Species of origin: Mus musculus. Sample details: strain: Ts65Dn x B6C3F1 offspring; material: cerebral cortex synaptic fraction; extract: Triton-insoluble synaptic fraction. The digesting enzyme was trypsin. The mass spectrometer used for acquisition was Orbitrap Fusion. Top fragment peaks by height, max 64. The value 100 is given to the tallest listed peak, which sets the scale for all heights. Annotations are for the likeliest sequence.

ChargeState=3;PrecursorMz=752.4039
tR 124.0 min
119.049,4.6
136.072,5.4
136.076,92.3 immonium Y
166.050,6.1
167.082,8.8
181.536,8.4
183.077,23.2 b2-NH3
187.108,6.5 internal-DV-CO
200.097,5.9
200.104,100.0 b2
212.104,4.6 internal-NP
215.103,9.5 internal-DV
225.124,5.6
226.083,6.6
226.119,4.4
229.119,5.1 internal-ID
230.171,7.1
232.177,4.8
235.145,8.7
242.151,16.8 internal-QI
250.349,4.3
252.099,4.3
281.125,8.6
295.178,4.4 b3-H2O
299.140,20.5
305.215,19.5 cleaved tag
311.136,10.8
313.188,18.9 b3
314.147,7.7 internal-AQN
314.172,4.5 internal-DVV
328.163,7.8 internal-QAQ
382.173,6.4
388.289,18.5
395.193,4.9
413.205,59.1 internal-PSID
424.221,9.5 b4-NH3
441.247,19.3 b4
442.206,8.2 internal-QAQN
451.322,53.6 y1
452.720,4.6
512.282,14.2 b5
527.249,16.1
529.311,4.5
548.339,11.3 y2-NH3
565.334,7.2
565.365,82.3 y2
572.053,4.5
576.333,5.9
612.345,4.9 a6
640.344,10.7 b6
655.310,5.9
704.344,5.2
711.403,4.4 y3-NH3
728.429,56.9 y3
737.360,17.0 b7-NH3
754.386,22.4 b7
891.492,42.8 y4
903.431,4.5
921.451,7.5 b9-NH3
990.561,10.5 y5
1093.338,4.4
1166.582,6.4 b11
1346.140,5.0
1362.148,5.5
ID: AQIQAQNPSIDVVYYNK(+304.21) (prob. 99%)
PTMs: a TMTpro tag on K17; Elemental formula: C95[13C]7H160N24[15N]2O31; Cleavages seen: 12 of 16; Protein match: Sideroflexin-3 (Sfxn3, Q91V61); Location: 303-319; Organism: Mus musculus; Precursor neutral mass: 2254.190 Da; Residues the ladder does not order: A1-Q2, P8-D11